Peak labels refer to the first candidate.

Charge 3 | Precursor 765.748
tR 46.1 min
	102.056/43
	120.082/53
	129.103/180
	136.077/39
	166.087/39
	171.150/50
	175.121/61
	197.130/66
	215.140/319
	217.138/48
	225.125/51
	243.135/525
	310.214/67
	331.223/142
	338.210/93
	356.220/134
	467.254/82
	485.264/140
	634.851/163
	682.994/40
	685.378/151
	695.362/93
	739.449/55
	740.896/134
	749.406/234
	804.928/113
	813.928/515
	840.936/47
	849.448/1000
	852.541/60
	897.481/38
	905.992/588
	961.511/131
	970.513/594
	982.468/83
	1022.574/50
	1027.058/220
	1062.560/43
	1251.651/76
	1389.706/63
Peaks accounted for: 175.121 y(1) +R | 331.223 y(2) +R | 634.851 y(11)(2+) | 685.378 y(12)(2+) +T | 749.406 y(13)(2+) +Q | 813.928 y(14)(2+) +E | 849.448 y(15)(2+) +A | 905.992 y(16)(2+) +L | 970.513 y(17)(2+) +E | 1027.058 y(18)(2+) +I | 243.135 b(2) +EL | 356.220 b(3) +I | 485.264 b(4) +E | 740.896 y(13)-NH3(2+) | 804.928 y(14)-H2O(2+) | 840.936 y(15)-NH3(2+) | 897.481 y(16)-NH3(2+) | 961.511 y(17)-H2O(2+) | 225.125 b(2)-H2O | 338.210 b(3)-H2O | 467.254 b(4)-H2O | 102.056 a(1) | 215.140 a(2)
Rank 1: ELIELAEQTPAAVEELIDRR
ID confidence: 0.99
Other possibilities: none in contention
Modified residues: none | Molecular formula: C99H167N27O35 | Intensity explained: 83% | Bond coverage: 10 of 19 | Protein: Methionine--tRNA ligase (metG, A0A1M6HVC8) | Order not fixed by the main ion series: E1-L2, P10-D18

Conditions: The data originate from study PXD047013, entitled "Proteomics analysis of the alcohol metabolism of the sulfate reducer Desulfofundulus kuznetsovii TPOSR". The sample derives from Desulfofundulus sp. TPOSR. Sample conditions: strain: TPOSR (DSM 110707); genome: GCF_011393055.1; material: cells; treatment: lactate (20 mM) as electron donor; time: mid-exponential phase. The enzyme used for digestion was trypsin. Instrument = Orbitrap Exploris 480; fragmentation = HCD.